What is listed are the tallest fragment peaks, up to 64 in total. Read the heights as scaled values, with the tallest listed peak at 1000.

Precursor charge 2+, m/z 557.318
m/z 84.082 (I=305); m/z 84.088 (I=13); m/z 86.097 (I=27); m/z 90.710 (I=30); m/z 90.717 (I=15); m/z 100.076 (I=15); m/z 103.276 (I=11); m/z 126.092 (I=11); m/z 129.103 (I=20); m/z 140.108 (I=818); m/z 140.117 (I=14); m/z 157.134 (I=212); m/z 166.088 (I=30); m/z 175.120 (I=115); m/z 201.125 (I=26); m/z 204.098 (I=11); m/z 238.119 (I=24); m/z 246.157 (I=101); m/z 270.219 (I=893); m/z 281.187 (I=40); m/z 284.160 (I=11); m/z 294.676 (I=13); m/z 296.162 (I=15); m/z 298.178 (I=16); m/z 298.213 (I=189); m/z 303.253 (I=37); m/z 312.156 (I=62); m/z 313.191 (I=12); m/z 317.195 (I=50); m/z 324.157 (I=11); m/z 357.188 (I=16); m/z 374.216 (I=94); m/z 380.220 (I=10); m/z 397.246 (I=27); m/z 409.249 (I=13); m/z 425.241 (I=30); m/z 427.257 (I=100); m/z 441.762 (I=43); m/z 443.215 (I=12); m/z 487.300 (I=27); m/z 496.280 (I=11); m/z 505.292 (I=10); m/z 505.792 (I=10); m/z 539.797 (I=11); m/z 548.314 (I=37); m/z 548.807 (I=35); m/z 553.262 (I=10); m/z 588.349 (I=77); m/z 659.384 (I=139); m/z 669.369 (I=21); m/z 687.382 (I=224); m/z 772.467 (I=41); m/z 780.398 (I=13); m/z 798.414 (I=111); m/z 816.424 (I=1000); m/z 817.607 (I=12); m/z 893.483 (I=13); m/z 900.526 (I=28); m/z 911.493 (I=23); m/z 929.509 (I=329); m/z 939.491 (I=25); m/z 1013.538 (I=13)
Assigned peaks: 175.120 = y1 +R | 246.157 = y2 +A | 374.216 = y3 +Q | 687.382 = y5 +EK(prop) | 816.424 = y6 +E | 929.509 = y7 +L | 298.213 = b2 +K(prop)L | 427.257 = b3 +E | 357.188 = y3-NH3 | 669.369 = y5-H2O | 798.414 = y6-H2O | 911.493 = y7-H2O | 281.187 = b2-NH3 | 409.249 = b3-H2O | 157.134 = a1 | 270.219 = a2 | 548.314 = parent-H2O 2+ | 548.807 = parent-NH3 2+ | 443.215 = int(EEK(prop)) | 86.097 = L/I immonium
Shortlist: {"K(prop)LEEK(prop)QAR": "fairly confident, 90%"}
Intensity explained: 63%
Bonds covered: 6 of 7
Protein: DDRGK domain-containing protein 1 (DDRGK1, Q96HY6)
Neutral mass: 1112.621 Da
Stretches of unproven order: E4-K5

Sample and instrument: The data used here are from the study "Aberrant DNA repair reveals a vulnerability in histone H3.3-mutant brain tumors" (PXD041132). Sample from Homo sapiens. Protein digestion was performed with trypsin. Acquired on Q Exactive HF with HCD.